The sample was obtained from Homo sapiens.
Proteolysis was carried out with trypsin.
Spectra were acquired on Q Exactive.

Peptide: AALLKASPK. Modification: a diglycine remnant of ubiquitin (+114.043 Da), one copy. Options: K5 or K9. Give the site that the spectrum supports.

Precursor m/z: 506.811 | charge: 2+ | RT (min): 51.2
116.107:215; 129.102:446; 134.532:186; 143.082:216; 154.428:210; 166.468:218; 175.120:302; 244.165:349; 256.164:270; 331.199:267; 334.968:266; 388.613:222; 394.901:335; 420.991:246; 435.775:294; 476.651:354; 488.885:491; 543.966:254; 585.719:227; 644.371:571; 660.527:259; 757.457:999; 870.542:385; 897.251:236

There is a fit between y2 at 244.165 and y3 at 331.199 and K5, and none between y2 at 244.165 and y3 at 331.199 and K9. Localized to K5: AALLK[GG]ASPK.

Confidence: 0.99
Labelled peaks:
ion	m/z
y2	244.165
y3	331.199
y5	644.371
y6	757.457
y7	870.542
y7(2+)	435.775
b2	143.082
b3	256.164
y1-18	129.102